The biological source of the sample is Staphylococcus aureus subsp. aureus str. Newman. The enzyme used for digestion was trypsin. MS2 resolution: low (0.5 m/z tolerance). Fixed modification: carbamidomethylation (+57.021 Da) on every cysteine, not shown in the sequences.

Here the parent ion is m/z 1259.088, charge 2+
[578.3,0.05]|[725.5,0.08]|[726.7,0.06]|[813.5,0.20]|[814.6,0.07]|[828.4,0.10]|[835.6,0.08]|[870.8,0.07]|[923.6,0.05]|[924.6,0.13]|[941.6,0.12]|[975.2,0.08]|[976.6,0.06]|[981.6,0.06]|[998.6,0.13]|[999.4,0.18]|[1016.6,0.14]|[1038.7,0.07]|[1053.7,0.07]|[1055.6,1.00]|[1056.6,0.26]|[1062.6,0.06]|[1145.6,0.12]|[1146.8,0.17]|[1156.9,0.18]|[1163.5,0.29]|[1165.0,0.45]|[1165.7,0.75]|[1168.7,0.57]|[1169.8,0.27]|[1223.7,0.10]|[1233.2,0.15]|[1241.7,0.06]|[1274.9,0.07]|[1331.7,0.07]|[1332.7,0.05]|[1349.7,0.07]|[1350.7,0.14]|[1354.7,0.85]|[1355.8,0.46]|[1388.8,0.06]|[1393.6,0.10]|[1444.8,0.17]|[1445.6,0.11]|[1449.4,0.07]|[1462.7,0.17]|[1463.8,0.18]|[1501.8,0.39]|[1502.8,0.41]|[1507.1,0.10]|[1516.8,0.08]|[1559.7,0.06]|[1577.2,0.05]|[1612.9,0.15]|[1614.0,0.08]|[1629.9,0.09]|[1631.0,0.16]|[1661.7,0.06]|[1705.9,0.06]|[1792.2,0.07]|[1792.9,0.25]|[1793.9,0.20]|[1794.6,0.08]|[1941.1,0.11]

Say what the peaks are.
813.5 -> y_7; 941.6 -> y_8; 1055.6 -> y_9; 1168.7 -> y_10; 1354.7 -> y_11; 1501.8 -> y_12; 1629.9 -> y_13; 1792.9 -> y_14; 1165.0 -> y_18^2; 578.3 -> b_5; 725.5 -> b_6; 1016.6 -> b_8; 1163.5 -> b_9; 1349.7 -> b_10; 1462.7 -> b_11; 923.6 -> y_8-H2O; 924.6 -> y_8-NH3; 1038.7 -> y_9-NH3; 1612.9 -> y_13-NH3; 998.6 -> b_8-H2O; 999.4 -> b_8-NH3; 1145.6 -> b_9-H2O; 1331.7 -> b_10-H2O; 1444.8 -> b_11-H2O; 1559.7 -> b_12-NH3; 814.6 -> y_7 13C; 1056.6 -> y_9 13C; 1169.8 -> y_10 13C; 1355.8 -> y_11 13C; 1445.6 -> b_11-H2O 13C; 1463.8 -> b_11 13C; 1502.8 -> y_12 13C; 1614.0 -> y_13-NH3 13C; 1793.9 -> y_14 13C

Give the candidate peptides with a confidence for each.
TSPYEFYQFWINQSDEDVIK[Label:13C(6)15N(2)]
Posterior probability: 0.99
Other candidates: -

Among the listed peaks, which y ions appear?
y7, y8, y9, y10, y11, y12, y13, y14 and y18.